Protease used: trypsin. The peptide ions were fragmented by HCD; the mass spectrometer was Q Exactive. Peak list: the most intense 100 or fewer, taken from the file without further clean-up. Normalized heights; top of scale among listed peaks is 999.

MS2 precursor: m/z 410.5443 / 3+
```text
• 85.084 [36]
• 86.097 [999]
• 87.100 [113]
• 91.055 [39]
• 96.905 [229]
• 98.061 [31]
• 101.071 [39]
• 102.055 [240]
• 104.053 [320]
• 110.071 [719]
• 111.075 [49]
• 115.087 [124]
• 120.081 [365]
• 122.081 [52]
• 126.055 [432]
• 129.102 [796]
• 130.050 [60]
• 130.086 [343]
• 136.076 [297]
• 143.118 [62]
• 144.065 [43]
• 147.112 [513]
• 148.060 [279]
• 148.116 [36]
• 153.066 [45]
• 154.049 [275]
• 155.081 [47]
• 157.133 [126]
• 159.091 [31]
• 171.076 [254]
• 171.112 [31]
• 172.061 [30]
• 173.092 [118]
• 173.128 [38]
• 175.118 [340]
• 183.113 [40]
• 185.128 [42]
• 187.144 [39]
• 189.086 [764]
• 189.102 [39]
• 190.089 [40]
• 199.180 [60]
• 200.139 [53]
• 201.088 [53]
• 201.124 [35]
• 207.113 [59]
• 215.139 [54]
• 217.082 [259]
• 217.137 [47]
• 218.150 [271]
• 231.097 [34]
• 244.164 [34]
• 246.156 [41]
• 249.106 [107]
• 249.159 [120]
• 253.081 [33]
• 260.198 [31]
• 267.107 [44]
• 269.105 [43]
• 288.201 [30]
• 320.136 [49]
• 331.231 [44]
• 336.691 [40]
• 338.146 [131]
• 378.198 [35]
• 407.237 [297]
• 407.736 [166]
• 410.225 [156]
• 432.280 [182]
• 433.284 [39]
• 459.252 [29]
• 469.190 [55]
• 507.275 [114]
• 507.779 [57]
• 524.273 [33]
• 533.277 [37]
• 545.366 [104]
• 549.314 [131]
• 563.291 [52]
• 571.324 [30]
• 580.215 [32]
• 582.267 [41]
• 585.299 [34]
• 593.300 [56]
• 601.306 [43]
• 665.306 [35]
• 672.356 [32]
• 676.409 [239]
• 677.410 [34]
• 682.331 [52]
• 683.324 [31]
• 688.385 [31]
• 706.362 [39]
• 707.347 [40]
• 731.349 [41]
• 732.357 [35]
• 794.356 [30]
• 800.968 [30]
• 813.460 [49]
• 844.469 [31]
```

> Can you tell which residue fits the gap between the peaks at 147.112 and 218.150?
The residue matching the gap of 71.038 is alanine (A), residue mass 71.037.

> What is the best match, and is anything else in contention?
SEAEHMITLAK 0.99

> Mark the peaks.
86.097: L/I immonium
87.100: L/I immonium isotope
102.055: E immonium
104.053: M immonium
110.071: H immonium
111.075: H immonium isotope
129.102: y1-H2O
130.086: y1-NH3
147.112: y1
148.116: y1 isotope
157.133: int LA-CO
173.092: int EA-CO
185.128: int LA
187.144: int IT-CO
189.086: a2
190.089: a2 isotope
200.139: y2-H2O
201.088: int EA
201.124: y2-NH3
215.139: int IT
217.082: b2
218.150: y2
267.107: int EH
269.105: int HM
320.136: int AEH-H2O
331.231: y3
338.146: int AEH
407.237: y7(2+)
407.736: y7(2+) isotope
432.280: y4
433.284: y4 isotope
507.275: y9(2+)
507.779: y9(2+) isotope
545.366: y5
676.409: y6
677.410: y6 isotope
813.460: y7

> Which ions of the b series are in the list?
b2.

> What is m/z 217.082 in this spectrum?
Peak at m/z 217.082, assigned b2: the first 2 residues (SE), charge 1+.

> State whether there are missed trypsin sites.
None were missed.